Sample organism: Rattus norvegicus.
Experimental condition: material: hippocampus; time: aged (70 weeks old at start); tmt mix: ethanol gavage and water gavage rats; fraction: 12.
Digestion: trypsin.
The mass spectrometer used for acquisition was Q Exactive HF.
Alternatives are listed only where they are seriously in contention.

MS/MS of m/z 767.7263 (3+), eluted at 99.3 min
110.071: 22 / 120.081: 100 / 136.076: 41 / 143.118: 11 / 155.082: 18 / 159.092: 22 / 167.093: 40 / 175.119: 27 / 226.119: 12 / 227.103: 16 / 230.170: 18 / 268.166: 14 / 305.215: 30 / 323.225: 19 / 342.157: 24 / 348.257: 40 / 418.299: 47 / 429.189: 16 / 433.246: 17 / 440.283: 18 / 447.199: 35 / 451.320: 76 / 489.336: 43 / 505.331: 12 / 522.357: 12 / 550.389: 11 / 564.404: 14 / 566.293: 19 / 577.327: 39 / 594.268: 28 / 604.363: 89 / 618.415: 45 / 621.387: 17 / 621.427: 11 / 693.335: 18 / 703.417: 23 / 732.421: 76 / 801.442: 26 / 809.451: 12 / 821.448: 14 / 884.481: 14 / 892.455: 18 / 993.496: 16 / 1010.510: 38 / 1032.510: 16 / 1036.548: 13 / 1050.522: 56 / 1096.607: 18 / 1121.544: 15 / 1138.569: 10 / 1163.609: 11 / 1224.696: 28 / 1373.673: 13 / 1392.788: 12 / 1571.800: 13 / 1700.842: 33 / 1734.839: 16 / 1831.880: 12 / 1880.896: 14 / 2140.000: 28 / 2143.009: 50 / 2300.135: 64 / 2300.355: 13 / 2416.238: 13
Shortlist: {"(tmtpro)-LADQC(cam)TGLQGFLVFHSFG": "99%"}
Modifications: a TMTpro tag on the N-terminus and carbamidomethylation on C5; Elemental formula: C99[13C]7H158N24[15N]2O29S; Calculated mass: 2300.1584 Da; Matched intensity: 40%; Cleavages seen: 12 of 17; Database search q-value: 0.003
Peak assignments: 447.199: y4; 594.268: y5; 693.335: y6; 1010.510: y9; 1138.569: y10; 418.299: b1; 489.336: b2; 604.363: b3; 732.421: b4; 892.455: b5; 993.496: b6; 1050.522: b7; 1163.609: b8; 429.189: y4-H2O; 1121.544: y10-NH3; 1032.510: b7-H2O; 110.071: immonium H; 120.081: immonium F; 305.215: cleaved tag